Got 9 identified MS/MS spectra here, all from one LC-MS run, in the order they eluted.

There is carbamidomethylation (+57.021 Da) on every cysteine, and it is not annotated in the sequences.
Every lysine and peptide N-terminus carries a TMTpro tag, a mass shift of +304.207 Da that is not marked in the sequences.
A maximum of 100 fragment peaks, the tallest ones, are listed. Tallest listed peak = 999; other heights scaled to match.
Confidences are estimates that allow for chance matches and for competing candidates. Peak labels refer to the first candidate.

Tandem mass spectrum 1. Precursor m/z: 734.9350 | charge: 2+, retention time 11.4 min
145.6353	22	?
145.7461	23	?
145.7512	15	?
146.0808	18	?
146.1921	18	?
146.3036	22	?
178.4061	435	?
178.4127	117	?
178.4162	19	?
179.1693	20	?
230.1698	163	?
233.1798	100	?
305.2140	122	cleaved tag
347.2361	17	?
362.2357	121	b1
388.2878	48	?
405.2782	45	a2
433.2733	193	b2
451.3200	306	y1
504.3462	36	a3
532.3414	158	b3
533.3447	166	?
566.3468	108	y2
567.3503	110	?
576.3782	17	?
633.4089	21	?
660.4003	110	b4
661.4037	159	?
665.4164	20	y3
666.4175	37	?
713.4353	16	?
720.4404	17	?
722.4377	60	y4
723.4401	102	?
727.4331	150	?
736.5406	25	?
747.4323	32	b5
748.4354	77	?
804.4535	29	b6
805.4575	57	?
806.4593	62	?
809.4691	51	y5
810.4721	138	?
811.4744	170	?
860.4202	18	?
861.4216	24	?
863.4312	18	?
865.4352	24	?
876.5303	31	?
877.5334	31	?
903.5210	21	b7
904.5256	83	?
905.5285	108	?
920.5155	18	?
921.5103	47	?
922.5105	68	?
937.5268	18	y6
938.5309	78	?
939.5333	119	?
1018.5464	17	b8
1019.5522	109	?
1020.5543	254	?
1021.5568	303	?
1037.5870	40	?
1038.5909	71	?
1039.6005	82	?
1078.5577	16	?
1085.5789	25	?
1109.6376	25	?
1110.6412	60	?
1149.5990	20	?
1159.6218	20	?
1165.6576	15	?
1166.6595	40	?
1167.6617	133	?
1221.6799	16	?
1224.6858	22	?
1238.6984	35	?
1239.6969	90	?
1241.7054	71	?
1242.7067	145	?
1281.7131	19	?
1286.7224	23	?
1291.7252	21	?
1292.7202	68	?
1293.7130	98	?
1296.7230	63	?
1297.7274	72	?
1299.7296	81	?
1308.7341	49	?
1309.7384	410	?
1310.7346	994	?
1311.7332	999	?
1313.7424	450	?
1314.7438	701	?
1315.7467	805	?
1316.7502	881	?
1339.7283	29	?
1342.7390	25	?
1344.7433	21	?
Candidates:
#1 GAVQSGVDK (90%)
Error: +0.8 ppm | Protein match: Perilipin-3 (PLIN3, O60664) | Neutral mass: 1467.855 Da

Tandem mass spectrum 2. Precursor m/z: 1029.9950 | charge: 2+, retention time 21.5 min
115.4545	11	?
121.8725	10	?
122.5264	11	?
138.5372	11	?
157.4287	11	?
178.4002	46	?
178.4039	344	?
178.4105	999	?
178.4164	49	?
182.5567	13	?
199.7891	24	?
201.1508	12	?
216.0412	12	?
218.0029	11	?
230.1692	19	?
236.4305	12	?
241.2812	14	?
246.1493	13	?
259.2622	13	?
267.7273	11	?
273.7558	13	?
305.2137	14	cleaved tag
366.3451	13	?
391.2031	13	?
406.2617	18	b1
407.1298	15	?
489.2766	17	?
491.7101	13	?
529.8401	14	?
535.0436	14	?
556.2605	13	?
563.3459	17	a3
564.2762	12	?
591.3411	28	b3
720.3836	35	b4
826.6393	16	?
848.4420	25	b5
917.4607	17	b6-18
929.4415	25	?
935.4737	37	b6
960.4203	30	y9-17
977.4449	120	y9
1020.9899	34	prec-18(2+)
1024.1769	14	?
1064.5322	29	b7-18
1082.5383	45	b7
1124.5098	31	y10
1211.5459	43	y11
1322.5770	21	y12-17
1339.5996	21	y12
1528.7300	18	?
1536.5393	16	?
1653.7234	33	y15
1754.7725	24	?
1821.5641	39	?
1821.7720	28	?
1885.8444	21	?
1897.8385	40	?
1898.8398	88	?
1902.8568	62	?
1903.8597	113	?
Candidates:
#1 TGQEQSFPSLGSCNSR (90%)
Error: -0.3 ppm | Protein match: tRNA (32-2'-O)-methyltransferase regulator THADA (THADA, Q6YHU6) | Neutral mass: 2057.975 Da

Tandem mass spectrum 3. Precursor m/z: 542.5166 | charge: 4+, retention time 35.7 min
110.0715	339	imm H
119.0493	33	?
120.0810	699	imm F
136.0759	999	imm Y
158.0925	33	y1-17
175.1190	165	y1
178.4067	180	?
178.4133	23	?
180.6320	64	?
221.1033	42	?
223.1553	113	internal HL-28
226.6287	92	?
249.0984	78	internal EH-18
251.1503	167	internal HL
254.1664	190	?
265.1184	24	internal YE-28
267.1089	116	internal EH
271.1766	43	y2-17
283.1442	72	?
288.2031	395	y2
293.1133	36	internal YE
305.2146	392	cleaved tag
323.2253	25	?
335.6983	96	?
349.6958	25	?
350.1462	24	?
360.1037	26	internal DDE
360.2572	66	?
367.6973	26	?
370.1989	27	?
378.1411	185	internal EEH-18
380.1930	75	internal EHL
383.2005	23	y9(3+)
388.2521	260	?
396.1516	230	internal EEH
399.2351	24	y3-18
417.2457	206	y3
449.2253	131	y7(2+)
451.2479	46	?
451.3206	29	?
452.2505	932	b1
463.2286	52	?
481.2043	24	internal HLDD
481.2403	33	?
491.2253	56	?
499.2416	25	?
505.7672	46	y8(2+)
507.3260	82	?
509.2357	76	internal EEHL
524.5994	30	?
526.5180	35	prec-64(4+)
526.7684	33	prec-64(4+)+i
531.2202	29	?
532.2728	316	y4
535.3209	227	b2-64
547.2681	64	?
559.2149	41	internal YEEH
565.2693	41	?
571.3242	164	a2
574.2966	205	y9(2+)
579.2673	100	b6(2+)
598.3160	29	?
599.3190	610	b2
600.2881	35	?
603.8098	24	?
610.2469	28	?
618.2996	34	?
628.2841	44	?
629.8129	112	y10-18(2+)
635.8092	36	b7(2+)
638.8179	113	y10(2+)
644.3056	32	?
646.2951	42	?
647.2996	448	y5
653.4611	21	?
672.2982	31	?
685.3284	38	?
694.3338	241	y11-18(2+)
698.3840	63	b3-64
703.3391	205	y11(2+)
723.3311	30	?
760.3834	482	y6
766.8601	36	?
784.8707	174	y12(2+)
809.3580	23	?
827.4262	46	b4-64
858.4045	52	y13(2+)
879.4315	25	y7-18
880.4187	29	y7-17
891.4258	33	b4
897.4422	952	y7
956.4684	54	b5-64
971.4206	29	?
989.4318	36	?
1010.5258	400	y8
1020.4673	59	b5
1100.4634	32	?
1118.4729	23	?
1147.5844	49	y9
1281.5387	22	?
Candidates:
#1 M[+15.9949]FYEEHLHLDDEIR (99%)
Error: -0.2 ppm | Protein match: Acireductone dioxygenase (ADI1, Q9BV57) | Neutral mass: 2166.037 Da

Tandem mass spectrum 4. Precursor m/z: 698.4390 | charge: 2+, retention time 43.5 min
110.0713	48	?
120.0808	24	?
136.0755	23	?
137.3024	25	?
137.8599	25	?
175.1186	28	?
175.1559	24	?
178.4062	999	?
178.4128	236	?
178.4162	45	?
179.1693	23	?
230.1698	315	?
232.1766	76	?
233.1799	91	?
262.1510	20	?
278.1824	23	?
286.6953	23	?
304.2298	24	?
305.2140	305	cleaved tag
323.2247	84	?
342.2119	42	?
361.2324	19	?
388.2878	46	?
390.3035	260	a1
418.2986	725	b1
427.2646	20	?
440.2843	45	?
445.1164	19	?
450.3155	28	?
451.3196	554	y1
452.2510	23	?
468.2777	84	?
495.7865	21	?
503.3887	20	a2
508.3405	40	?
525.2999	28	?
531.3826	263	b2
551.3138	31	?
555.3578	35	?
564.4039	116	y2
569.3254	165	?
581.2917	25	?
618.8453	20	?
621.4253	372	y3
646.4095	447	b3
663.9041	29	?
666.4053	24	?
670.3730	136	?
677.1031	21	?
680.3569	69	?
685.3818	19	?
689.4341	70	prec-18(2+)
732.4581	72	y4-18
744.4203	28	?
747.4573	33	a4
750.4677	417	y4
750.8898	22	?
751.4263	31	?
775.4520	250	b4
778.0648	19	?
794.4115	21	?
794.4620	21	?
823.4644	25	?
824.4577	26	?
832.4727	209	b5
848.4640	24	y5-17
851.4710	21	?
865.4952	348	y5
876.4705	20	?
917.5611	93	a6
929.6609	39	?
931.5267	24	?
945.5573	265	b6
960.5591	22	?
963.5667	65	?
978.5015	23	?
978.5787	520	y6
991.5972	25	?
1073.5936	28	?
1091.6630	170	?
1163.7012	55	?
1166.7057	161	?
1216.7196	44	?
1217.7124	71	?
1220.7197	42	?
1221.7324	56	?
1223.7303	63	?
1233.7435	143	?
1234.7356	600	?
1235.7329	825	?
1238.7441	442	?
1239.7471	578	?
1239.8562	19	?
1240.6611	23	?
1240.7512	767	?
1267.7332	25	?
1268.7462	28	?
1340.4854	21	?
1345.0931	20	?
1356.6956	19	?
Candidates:
#1 IIDEGLK (99%)
Error: +0.3 ppm | Protein match: Histidine protein methyltransferase 1 homolog (METTL18, O95568) | Neutral mass: 1394.863 Da

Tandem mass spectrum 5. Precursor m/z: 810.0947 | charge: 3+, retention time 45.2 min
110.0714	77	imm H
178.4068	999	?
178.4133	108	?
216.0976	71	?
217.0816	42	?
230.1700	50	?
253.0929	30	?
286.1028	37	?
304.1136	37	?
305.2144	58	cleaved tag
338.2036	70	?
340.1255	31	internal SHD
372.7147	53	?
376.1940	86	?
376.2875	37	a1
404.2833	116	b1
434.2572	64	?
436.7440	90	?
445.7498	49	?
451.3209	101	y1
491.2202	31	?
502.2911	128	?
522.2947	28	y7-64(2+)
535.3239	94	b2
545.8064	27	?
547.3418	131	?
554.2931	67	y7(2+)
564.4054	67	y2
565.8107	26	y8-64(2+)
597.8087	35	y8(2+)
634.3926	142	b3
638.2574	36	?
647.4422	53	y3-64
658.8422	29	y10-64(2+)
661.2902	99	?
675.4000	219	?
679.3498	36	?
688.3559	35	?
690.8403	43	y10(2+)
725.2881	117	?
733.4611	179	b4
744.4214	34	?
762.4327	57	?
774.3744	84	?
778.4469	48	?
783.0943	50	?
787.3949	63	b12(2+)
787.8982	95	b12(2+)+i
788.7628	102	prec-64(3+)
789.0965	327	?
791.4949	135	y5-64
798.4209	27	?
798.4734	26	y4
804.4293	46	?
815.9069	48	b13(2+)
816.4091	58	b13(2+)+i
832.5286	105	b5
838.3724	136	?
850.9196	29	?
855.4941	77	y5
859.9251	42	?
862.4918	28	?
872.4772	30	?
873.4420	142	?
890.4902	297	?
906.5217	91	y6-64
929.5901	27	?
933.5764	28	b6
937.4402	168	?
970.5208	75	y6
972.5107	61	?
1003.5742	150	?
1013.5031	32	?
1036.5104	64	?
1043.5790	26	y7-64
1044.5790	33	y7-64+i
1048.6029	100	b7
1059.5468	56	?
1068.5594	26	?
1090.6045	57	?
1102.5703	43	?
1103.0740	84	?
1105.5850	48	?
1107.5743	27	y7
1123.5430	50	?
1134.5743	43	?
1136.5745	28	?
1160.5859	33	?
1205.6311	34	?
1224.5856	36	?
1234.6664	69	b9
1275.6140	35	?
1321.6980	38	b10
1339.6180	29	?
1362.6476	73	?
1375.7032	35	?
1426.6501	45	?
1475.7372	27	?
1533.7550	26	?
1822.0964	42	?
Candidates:
#1 VMVVVTDGESHDGSM[+15.9949]LK (99%)
Error: -0.5 ppm | Protein match: Integrin alpha-2 (ITGA2, P17301) | Neutral mass: 2427.262 Da

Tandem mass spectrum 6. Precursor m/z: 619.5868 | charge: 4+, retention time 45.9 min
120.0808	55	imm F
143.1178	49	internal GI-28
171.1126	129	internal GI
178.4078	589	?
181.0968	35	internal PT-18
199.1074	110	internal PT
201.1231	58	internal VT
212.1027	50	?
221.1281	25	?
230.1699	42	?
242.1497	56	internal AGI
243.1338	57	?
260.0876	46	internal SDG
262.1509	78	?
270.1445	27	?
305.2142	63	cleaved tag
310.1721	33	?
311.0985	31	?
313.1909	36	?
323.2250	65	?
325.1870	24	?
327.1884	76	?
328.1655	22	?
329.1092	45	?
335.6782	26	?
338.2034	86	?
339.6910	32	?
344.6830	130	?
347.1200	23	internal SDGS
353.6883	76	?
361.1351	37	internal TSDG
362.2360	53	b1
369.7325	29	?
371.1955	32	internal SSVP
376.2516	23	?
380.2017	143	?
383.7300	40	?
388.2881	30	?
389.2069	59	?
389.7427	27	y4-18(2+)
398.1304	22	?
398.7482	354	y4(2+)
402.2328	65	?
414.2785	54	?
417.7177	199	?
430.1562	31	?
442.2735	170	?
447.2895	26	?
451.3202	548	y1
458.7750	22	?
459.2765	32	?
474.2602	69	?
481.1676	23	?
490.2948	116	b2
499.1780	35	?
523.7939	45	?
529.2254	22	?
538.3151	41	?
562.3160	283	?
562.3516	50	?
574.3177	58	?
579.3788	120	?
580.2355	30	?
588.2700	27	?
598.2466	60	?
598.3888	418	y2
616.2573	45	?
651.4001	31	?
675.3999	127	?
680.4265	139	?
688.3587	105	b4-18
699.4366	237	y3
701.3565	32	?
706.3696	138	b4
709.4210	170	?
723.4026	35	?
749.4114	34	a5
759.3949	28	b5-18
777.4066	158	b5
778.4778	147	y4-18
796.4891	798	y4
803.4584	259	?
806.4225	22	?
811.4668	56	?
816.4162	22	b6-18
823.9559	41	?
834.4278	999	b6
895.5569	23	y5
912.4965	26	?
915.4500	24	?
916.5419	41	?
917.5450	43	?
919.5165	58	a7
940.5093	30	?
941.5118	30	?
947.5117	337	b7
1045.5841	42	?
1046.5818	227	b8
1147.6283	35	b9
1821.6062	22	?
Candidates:
#1 GQESAGIVTSDGSSVPTFK (99%)
Error: +1.3 ppm | Protein match: Amidophosphoribosyltransferase (PPAT, Q06203) | Neutral mass: 2474.318 Da

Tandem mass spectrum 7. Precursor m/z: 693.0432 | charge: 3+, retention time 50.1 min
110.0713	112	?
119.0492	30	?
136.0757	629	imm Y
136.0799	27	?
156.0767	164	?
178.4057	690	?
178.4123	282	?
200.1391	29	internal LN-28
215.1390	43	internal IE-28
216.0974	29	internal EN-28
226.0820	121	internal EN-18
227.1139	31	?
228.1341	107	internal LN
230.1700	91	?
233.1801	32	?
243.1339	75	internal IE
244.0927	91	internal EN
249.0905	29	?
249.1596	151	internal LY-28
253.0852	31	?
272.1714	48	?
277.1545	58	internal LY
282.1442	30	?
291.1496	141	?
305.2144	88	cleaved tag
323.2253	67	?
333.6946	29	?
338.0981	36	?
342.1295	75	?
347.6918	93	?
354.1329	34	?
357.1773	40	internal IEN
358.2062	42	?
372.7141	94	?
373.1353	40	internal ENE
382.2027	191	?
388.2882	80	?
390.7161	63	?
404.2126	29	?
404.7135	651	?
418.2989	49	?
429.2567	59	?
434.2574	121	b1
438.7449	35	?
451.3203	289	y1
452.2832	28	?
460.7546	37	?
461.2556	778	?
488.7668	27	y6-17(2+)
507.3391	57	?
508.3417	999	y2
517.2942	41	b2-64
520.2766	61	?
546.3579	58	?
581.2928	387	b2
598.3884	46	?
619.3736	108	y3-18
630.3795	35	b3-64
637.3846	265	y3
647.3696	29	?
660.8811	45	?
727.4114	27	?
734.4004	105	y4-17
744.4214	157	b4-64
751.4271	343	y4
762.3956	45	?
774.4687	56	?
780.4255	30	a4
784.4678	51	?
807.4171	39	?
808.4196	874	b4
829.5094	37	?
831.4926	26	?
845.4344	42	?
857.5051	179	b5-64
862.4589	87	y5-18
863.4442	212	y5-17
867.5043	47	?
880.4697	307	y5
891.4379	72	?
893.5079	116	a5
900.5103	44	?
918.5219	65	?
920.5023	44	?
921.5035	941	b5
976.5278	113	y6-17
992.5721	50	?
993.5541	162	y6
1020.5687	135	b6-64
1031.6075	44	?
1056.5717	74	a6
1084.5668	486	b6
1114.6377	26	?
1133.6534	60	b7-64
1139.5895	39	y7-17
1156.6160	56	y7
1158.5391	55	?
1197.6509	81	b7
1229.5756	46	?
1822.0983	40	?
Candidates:
#1 EM[+15.9949]LNLYIENEGK (99%)
Error: +0.9 ppm | Protein match: Heat shock 70 kDa protein 4 (HSPA4, P34932) | Neutral mass: 2076.108 Da

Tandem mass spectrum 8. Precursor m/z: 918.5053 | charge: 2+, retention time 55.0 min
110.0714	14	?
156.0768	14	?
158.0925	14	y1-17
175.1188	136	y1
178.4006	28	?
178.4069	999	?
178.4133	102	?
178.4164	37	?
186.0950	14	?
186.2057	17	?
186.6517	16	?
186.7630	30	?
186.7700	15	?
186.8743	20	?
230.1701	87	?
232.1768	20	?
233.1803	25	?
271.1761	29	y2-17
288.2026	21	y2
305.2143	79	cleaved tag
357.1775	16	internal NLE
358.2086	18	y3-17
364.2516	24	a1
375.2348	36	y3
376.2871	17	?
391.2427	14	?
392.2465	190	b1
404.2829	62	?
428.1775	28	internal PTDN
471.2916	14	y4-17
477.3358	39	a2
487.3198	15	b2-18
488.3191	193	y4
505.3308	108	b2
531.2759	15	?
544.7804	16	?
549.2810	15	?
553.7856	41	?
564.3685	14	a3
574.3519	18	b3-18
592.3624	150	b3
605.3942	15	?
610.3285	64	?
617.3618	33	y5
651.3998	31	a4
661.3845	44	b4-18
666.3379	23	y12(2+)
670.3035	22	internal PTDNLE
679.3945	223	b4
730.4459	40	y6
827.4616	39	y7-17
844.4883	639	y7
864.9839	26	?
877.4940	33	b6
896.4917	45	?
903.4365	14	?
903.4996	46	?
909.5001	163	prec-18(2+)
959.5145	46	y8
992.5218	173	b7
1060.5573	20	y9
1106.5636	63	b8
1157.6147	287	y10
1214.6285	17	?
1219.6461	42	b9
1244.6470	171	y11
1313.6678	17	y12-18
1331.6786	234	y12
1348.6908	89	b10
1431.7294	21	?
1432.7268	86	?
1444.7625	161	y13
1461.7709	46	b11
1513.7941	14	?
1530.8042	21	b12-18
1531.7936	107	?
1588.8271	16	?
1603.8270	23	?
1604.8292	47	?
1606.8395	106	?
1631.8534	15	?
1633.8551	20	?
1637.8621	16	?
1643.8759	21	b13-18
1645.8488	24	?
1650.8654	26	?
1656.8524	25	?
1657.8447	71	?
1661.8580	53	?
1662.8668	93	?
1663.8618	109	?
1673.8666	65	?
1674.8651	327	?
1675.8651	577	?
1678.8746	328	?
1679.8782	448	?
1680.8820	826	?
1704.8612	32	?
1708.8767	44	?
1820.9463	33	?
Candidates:
#1 SLSSPTDNLELSLR (99%)
Error: -0.0 ppm | Protein match: ARF GTPase-activating protein GIT1 (GIT1, Q9Y2X7) | Neutral mass: 1834.996 Da

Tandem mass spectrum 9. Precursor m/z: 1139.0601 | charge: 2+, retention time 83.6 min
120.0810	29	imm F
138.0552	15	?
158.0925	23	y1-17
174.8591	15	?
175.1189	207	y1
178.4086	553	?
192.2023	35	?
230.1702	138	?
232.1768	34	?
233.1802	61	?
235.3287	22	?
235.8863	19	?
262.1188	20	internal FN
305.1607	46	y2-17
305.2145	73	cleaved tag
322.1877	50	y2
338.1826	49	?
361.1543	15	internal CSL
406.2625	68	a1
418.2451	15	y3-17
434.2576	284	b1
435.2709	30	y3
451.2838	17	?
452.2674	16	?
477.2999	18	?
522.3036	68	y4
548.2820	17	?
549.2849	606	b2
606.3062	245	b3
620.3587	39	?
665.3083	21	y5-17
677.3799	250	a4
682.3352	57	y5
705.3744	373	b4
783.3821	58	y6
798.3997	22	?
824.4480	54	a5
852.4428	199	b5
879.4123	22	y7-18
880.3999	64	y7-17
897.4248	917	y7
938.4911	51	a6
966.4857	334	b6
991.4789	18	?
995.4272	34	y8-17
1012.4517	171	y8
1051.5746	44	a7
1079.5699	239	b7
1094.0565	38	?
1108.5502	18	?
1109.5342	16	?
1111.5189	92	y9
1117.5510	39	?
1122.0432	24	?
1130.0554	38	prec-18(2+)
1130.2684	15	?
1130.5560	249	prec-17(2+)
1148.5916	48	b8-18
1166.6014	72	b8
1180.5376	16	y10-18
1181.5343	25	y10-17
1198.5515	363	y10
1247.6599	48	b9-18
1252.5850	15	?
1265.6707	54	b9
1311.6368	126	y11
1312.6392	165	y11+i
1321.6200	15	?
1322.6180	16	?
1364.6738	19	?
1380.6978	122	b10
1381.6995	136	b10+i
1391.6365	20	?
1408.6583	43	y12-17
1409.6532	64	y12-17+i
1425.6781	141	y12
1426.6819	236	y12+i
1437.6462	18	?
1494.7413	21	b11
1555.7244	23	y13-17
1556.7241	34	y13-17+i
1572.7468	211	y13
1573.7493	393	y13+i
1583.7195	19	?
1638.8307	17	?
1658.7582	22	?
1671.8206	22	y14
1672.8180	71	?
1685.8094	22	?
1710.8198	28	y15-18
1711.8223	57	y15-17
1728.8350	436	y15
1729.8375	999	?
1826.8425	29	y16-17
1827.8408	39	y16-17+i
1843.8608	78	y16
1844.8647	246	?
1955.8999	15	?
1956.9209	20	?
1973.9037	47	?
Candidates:
#1 EDGVFNISVDNTCSLFR (99%)
Error: -0.5 ppm | Protein match: GMP synthase [glutamine-hydrolyzing] (GMPS, P49915) | Neutral mass: 2276.106 Da

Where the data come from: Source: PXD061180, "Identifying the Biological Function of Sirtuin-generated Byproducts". This one is from Homo sapiens. HCT116 NP-40 lysates treated 30 min with 1 mM metabolite or water, heated 48-58 °C, soluble fraction pooled, SP3 trypsin/LysC digestion, TMTpro labelling, basic RP fractionation (12 fractions), nanoLC-MS/MS on Orbitrap Fusion Lumos, HCD MS2. enzyme=trypsin. Tandem mass spectra were obtained on Orbitrap Fusion Lumos by means of HCD fragmentation.